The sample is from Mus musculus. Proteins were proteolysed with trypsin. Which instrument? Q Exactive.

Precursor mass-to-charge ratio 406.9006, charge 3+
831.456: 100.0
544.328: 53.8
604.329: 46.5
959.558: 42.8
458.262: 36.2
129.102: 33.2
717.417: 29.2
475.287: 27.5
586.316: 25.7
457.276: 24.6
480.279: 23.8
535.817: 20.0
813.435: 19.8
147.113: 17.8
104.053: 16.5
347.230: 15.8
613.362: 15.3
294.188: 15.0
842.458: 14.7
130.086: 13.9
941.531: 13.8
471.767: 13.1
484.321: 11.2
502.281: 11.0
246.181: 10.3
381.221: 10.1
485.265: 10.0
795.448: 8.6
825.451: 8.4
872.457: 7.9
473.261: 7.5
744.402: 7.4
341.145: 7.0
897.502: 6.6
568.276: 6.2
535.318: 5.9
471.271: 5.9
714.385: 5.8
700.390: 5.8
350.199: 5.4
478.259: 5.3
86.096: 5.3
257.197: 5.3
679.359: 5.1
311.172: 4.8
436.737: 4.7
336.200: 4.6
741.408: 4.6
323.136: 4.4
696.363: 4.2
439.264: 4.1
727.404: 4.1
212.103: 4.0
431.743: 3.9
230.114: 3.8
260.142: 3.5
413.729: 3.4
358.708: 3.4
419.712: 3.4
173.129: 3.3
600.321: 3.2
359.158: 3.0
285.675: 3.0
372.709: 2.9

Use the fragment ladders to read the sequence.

Precursor record: m/z 406.9006 | charge 3+ | neutral mass 1217.680 Da.

Series: y; read from: C-terminus; start: water plus a proton (19.018):
y1 147.113: +128.095 = K
y2 246.181: +99.068 = V
y3 347.230: +101.049 = T
y4 475.287: +128.057 = Q
y5 604.329: +129.042 = E
y6 717.417: +113.088 = L/I
y7 831.456: +114.039 = N
y8 959.558: +128.102 = K
From the end of the y ladder to the whole peptide (MH+): 259.13 = a gap, perhaps C + R, or K + M

In the b series, reading runs from the N-terminus and begins at a proton (1.007):
b2 260.142: +259.135 = a gap, perhaps K + M
b4 502.281: +242.139 = a gap, perhaps E + L/I, or K + N
b6 744.402: +242.121 = a gap, perhaps E + L/I, or K + N, or N + Q
b7 872.457: +128.055 = Q
MH+ - H2O - last b ion: 328.22 = a gap, not read here

That gives [gap 259.135]KNLEQTVK; these steps do not settle the rest. L is written for L/I.

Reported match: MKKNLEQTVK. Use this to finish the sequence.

MK accounts for the 259.135 gap (calc. 259.135).
The peptide's calculated mass is 1217.680 Da.

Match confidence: secure, 99%
Peak assignments: 147.11 is y1, 246.18 is y2, 347.23 is y3, 475.29 is y4, 604.33 is y5, 717.42 is y6, 831.46 is y7, 959.56 is y8, 480.28 is y8^2, 544.33 is y9^2, 260.14 is b2, 502.28 is b4, 744.40 is b6, 372.71 is b6^2, 872.46 is b7, 436.74 is b7^2, 129.10 is y1-H2O, 130.09 is y1-NH3, 457.28 is y4-H2O, 458.26 is y4-NH3, 586.32 is y5-H2O, 700.39 is y6-NH3, 471.27 is y8-H2O^2, 471.77 is y8-NH3^2, 535.32 is y9-H2O^2, 535.82 is y9-NH3^2, 478.26 is b8-H2O^2, 212.10 is QT-H2O internal, 230.11 is QT internal, 257.20 is KK internal, 341.15 is EQT-H2O internal, 359.16 is EQT internal, 484.32 is KKNL internal, 86.10 is imm(L/I), 104.05 is imm(M)